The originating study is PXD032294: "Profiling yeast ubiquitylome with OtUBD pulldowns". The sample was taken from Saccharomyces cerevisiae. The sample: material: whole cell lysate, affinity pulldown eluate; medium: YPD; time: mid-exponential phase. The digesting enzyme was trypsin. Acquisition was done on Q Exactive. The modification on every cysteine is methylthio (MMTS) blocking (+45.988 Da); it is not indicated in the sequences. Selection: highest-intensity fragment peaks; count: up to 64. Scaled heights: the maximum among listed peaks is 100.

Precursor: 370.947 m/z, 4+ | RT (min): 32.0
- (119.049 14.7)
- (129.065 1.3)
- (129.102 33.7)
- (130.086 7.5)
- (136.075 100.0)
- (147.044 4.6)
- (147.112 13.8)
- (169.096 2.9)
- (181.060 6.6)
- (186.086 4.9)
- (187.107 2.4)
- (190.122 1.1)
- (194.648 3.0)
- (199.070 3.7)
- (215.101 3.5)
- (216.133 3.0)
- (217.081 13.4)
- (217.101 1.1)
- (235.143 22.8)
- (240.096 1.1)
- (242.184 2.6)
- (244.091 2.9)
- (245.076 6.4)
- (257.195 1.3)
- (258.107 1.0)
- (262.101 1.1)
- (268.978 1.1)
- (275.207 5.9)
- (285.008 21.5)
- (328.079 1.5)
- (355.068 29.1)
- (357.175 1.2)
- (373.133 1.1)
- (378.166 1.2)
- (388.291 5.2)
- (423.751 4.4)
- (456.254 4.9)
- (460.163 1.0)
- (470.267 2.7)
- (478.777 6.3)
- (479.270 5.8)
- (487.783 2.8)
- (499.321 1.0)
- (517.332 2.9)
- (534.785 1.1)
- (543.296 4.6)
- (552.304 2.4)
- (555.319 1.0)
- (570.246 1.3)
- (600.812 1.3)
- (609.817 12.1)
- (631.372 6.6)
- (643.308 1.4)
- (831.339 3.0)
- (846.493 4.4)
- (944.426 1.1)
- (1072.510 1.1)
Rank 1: YVDEQSKNELKK
Reliability: 0.99
Modifications: none | Molecular formula: C64H105N17O23 | Matched intensity: 72% | Neutral mass: 1479.759 Da
Fragment ions: 136.075 (imm. Y) | 129.102 (y1-H2O) | 235.143 (a2) | 147.112 (y1) | 217.081 (internal DE-CO) | 609.817 (y10^2) | 130.086 (y1-NH3) | 631.372 (y5) | 245.076 (internal DE) | 478.777 (y8-H2O^2) | 275.207 (y2) | 479.270 (y8-NH3^2) | 388.291 (y3) | 543.296 (y9-H2O^2) | 846.493 (y7) | 423.751 (y7^2) | 215.101 (internal VD) | 194.648 (y3^2) | 216.133 (internal SK) | 517.332 (y4) | 244.091 (internal NE) | 487.783 (y8^2) | 242.184 (internal LK) | 552.304 (y9^2) | 187.107 (internal VD-CO) | 600.812 (y10-H2O^2) | 257.195 (y2-H2O) | 378.166 (b3) | 357.175 (internal NEL) | 240.096 (internal EQ-H2O) | 373.133 (internal DEQ) | 460.163 (internal DEQS) | 258.107 (internal EQ) | 499.321 (y4-H2O)